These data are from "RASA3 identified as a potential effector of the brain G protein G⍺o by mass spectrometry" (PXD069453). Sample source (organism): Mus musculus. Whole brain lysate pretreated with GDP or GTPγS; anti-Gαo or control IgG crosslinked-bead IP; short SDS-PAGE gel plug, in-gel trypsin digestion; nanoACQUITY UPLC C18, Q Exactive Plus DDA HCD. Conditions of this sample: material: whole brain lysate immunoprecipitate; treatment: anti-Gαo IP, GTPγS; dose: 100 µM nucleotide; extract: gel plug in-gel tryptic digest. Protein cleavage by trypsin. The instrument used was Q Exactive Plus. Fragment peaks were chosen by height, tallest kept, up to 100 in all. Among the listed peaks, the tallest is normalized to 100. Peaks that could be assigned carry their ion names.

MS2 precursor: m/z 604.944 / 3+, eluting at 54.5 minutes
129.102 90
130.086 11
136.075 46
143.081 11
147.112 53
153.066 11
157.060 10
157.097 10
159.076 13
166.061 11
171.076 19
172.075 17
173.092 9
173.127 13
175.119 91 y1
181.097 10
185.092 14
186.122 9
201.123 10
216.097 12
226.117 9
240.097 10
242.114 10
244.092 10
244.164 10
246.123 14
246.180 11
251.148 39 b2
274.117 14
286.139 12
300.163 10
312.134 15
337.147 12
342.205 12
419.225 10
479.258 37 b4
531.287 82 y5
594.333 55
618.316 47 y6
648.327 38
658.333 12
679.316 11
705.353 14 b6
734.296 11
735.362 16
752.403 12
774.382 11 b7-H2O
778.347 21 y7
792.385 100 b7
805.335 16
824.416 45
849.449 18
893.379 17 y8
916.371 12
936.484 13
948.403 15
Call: IHIDPESQDC[Carbamidomethyl]SPATSR 99%
Calculated monoisotopic mass: 1811.8108 Da
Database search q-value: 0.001
Protein's organism: Mus musculus
Measured neutral mass: 1811.810 Da